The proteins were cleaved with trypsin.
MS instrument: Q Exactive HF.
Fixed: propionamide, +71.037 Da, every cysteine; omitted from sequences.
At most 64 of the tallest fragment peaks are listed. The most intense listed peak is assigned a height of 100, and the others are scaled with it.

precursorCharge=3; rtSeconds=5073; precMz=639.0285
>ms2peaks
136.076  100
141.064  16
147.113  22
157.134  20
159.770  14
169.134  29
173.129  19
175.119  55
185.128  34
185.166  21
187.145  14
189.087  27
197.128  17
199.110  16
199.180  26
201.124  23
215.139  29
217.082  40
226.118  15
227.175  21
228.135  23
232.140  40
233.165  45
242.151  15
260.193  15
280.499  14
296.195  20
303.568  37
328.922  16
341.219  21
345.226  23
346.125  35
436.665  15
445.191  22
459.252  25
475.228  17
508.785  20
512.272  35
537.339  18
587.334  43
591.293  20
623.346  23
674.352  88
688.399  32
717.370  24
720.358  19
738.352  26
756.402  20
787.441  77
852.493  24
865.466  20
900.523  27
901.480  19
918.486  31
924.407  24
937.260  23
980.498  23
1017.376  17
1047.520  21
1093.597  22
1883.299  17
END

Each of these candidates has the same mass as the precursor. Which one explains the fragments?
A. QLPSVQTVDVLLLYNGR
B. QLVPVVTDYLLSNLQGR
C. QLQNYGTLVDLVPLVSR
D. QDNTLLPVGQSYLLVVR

Option: B; peptide: QLVPVVTDYLLSNLQGR. Matches (b and y ions) = 3 for A, 10 for B, 3 for C and 1 for D.

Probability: 95%
Explained peaks: imm Y (136.076) | y6 (674.352) | y7 (787.441) | y1 (175.119) | y5 (587.334) | y2 (232.140) | internal PVVTD (512.272) | y8 (900.523) | b8 (852.493) | b3 (341.219) | internal VPV (296.195) | b5 (537.339) | b2 (242.151)